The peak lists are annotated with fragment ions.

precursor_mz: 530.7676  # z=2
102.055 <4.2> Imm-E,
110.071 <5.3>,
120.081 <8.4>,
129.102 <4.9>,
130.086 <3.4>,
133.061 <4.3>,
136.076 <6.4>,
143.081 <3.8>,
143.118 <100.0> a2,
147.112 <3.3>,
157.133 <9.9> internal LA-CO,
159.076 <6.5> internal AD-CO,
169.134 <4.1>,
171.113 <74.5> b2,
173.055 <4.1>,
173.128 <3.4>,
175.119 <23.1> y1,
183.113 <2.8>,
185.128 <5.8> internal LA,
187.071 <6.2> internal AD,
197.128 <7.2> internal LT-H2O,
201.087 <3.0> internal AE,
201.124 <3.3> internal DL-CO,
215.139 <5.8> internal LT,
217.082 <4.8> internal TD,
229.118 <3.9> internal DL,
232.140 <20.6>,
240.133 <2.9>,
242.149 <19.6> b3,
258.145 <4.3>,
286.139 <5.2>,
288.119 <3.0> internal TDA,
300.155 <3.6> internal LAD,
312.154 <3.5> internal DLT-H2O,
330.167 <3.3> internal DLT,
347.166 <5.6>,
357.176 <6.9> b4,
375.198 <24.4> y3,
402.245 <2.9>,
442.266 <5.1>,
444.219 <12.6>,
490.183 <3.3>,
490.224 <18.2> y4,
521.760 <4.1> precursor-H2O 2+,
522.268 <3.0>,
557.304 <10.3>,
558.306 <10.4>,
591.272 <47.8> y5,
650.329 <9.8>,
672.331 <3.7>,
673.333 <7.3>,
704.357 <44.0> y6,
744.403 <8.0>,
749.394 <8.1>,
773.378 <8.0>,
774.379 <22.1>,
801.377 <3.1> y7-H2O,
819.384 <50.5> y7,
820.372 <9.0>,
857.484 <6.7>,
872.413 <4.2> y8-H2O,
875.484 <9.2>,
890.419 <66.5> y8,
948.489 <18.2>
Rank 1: GLADLTDAER, firm, 99%
Theoretical neutral mass: 1059.5197 Da; Precursor mass error: +0.9 ppm; From protein: Ribonucleoside-diphosphate reductase subunit beta nrdF1 (nrdF1, P9WH73); Residues: 209-218; Species: Mycobacterium tuberculosis
Likely co-fragmented peptide: DGITDLPDGR, charge 2, m/z 529.76; its peaks: b2 173.055, y2 232.140, b3 286.139, y3 347.166, y4 444.219, y5 557.304, y6 672.331, y7 773.378

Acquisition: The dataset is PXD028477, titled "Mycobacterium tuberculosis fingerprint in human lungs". The study covers Homo sapiens and Mycobacterium tuberculosis H37Rv. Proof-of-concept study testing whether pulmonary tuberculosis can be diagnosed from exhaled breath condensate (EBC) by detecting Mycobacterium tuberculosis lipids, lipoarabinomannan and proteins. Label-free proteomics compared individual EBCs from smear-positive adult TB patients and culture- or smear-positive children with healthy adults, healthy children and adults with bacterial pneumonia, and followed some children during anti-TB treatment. Conditions of this sample: material: exhaled breath condensate; extract: total protein, trypsin digest. Digested with trypsin. The instrument in this experiment was Q Exactive HF-X.